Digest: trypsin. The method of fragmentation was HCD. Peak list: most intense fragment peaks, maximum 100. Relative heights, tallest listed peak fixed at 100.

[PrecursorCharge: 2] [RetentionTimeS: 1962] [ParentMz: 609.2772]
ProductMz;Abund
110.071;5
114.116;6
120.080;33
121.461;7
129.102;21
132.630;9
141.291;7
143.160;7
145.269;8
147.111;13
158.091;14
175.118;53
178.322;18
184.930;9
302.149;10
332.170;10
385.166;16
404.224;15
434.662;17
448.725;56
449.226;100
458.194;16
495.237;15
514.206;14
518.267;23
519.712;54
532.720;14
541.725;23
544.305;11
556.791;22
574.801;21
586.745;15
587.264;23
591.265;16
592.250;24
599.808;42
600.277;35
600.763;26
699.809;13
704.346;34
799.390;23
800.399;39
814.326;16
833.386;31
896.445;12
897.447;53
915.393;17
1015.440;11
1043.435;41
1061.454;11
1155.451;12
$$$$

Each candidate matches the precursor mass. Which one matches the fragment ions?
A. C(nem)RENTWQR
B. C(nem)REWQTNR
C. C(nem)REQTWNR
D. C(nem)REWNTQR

D fits best.

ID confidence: 99%
Marked peaks: y1+ (175.118); y3+ (404.224); y4+ (518.267); y5+ (704.346); y6+ (833.386); b2+ (385.166); b3+ (514.206); b5+ (814.326); b6++ (458.194); b7+ (1043.435); y1-NH3+ (158.091); a7+ (1015.440); precursor-H2O++ (600.277); precursor-NH3++ (600.763)